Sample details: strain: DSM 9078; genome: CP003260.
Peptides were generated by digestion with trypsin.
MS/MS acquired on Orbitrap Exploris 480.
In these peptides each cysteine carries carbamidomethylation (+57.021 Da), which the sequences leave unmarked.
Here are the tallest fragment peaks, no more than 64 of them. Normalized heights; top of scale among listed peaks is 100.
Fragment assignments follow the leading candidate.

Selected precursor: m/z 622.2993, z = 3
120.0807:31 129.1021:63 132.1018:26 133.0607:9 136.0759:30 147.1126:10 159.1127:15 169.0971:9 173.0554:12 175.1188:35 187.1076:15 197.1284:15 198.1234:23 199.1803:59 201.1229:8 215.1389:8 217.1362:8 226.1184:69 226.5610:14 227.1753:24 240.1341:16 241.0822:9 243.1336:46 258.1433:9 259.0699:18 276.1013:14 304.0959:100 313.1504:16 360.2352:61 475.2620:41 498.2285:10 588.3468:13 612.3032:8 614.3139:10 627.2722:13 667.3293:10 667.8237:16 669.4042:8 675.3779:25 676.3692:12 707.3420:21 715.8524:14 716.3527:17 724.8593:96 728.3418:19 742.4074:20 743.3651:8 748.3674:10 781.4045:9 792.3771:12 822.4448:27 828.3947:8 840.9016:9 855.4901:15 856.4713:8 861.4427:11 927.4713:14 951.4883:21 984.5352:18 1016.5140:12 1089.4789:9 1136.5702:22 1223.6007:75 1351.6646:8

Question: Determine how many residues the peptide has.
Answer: 17 residues long.

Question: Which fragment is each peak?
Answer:
imm. F: 120.0807
b(2)+: 173.0554
y(1)+: 175.1188
PQ-CO internal: 198.1234
SL internal: 201.1229
PQ internal: 226.1184
a(3)+: 276.1013
b(3)+: 304.0959
PQS internal: 313.1504
y(3)+: 360.2352
y(4)+: 475.2620
PQSGQ internal: 498.2285
y(5)+: 588.3468
y(11)++: 612.3032
PQSGQE internal: 627.2722
y(12)-H2O++: 667.3293
y(12)-NH3++: 667.8237
y(6)+: 675.3779
y(13)-H2O++: 715.8524
y(13)-NH3++: 716.3527
y(13)++: 724.8593
y(14)++: 781.4045
y(7)+: 822.4448
y(8)+: 951.4883
y(10)+: 1136.5702
y(11)+: 1223.6007
y(12)+: 1351.6646

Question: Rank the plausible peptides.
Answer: DGMIPQSGQEFSLN[Deamidated]GKR
Probability: 99%
Alternative assignments: nothing close

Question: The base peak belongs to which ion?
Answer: m/z 304.0959 is b(3)+: the first 3 residues (DGM), charge 1+.

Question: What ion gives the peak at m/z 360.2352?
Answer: The ion observed at m/z 360.2352 is y(3)+. It represents the last 3 residues (GKR), charge 1+.

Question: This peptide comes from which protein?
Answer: PDZ domain-containing protein (Ferpe_0387, H9UAI4), residues 70 to 86.

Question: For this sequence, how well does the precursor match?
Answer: Since the calculated m/z is 622.3001, the error works out to -1.3 ppm.